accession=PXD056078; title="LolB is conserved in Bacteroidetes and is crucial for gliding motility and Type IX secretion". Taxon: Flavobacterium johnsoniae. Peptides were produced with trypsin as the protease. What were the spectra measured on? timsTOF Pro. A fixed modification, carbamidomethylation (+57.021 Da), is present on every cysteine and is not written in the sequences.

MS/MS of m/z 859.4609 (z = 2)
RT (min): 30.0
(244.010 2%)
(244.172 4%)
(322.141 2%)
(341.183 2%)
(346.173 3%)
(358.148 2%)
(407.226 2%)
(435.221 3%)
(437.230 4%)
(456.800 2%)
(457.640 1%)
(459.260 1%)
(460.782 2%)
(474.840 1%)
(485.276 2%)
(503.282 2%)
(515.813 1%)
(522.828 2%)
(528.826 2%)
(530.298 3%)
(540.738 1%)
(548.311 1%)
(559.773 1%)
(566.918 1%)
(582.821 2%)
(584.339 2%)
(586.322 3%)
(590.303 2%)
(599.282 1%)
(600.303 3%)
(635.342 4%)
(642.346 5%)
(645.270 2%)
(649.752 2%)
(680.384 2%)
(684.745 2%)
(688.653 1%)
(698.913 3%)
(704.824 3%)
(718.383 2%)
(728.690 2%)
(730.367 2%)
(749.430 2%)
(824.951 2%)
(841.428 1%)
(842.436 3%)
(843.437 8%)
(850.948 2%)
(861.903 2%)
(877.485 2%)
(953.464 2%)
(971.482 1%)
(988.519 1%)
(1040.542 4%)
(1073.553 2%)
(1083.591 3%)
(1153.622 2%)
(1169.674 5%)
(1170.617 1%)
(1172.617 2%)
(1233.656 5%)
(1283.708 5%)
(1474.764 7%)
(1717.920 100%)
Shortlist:
1) ASYILSLQGSNPKDPK (90%)
Precursor mass error: +1.5 ppm
Explained intensity: 58%
Bonds covered: 7 of 15
Precursor neutral mass: 1716.907 Da
Specificity: one end was not made by the enzyme
Stretches of unproven order: A1-Y3, L7-Q8, G9-N11, P12-D14, P15-K16
What each peak is:
(244.010 2%) ?
(244.172 4%) ?
(322.141 2%) b3
(341.183 2%) y3-H2O
(346.173 3%) ?
(358.148 2%) ?
(407.226 2%) ?
(435.221 3%) b4
(437.230 4%) ?
(456.800 2%) ?
(457.640 1%) ?
(459.260 1%) ?
(460.782 2%) ?
(474.840 1%) ?
(485.276 2%) ?
(503.282 2%) ?
(515.813 1%) ?
(522.828 2%) ?
(528.826 2%) ?
(530.298 3%) b5-H2O
(540.738 1%) ?
(548.311 1%) b5
(559.773 1%) ?
(566.918 1%) ?
(582.821 2%) ?
(584.339 2%) y5
(586.322 3%) ?
(590.303 2%) ?
(599.282 1%) ?
(600.303 3%) ?
(635.342 4%) b6
(642.346 5%) y12++
(645.270 2%) ?
(649.752 2%) ?
(680.384 2%) y6-H2O
(684.745 2%) ?
(688.653 1%) ?
(698.913 3%) ?
(704.824 3%) ?
(718.383 2%) ?
(728.690 2%) ?
(730.367 2%) ?
(749.430 2%) ?
(824.951 2%) ?
(841.428 1%) ?
(842.436 3%) y8
(843.437 8%) ?
(850.948 2%) p-NH3++
(861.903 2%) ?
(877.485 2%) ?
(953.464 2%) y9-NH3
(971.482 1%) ?
(988.519 1%) ?
(1040.542 4%) ?
(1073.553 2%) ?
(1083.591 3%) y10
(1153.622 2%) ?
(1169.674 5%) ?
(1170.617 1%) y11
(1172.617 2%) ?
(1233.656 5%) ?
(1283.708 5%) y12
(1474.764 7%) b14
(1717.920 100%) p